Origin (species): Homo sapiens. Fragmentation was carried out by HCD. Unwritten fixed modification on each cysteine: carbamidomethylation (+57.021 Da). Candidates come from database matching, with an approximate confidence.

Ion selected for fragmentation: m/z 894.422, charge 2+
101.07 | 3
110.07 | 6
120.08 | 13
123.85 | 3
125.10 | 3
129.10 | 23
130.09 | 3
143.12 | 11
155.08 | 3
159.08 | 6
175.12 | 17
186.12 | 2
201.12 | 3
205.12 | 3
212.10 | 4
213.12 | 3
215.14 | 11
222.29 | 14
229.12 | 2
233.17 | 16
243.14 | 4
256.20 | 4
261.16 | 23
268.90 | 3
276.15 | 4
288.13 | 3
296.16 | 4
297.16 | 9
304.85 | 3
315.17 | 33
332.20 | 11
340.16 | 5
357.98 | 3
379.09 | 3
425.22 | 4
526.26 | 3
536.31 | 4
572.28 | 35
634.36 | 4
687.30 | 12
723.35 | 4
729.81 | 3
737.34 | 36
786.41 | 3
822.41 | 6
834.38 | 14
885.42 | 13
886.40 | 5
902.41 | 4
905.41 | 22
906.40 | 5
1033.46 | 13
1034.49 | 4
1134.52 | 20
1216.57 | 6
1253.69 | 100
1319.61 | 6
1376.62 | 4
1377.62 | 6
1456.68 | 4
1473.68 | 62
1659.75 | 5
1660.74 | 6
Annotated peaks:
m/z 175.12: y1 +R
m/z 425.22: y3 +YS
m/z 572.28: y4 +F
m/z 687.30: y5 +D
m/z 834.38: y6 +F
m/z 905.41: y7 +A
m/z 1033.46: y8 +Q
m/z 1134.52: y9 +T
m/z 1319.61: y11 +GQ
m/z 1376.62: y12 +G
m/z 1473.68: y13 +P
m/z 737.34: y13(2+)
m/z 1659.75: y15 +GE
m/z 186.12: b2 +KG
m/z 315.17: b3 +E
m/z 526.26: b6 +PGG
m/z 1216.57: b12
m/z 1456.68: y13-NH3
m/z 297.16: b3-H2O
m/z 885.42: p-H2O(2+)
m/z 155.08: internal PG
m/z 212.10: internal PGG
m/z 340.16: internal PGGQ
m/z 101.07: immonium Q
m/z 120.08: immonium F
m/z 1377.62: y12 M+1
m/z 1660.74: y15 M+1
Peptide candidates:
- KGEPGGQTQAFDFYSR, firm
Modifications: none
Molecular formula: C79H114N22O26
Matched intensity: 54%
Bond coverage: 14 of 15
Measured neutral mass: 1786.829 Da
Order taken from the database: Y14-S15